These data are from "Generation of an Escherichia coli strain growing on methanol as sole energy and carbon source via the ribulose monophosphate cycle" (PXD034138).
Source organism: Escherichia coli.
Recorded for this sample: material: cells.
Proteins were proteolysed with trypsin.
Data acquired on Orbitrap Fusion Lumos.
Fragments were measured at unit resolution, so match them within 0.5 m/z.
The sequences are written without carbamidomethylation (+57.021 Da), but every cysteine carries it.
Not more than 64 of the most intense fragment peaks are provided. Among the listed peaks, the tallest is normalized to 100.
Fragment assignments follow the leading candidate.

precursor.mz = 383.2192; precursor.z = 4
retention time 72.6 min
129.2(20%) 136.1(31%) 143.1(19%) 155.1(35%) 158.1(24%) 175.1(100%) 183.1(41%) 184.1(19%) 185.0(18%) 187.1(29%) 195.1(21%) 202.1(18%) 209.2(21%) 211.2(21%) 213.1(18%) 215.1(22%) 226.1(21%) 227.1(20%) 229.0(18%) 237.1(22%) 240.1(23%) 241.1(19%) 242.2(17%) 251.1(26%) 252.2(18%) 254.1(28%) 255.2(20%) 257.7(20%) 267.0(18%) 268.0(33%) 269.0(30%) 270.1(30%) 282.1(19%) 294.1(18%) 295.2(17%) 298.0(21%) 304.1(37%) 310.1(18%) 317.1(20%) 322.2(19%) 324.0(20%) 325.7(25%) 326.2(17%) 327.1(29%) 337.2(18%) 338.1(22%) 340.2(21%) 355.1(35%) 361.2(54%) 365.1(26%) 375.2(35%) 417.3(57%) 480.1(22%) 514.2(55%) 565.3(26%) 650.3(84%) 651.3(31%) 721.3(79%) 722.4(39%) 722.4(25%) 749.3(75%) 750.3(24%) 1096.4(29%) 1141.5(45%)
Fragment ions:
y1-NH3: 158.1
y1: 175.1
b2: 195.1
y3^2: 209.2
y4^2: 257.7
y2: 304.1
b6^2: 325.7
b7^2: 375.2
y3: 417.3
b4 or b9^2: 480.1
y4: 514.2
a5: 565.3
b6: 650.3
b6 M+1: 651.3
b7: 749.3
b7 M+1: 750.3
Assignment: GHREIGVIPGPLER (0.99)
Precursor error: +0.2 ppm
Matched intensity: 35%
Bond coverage: 7 of 13
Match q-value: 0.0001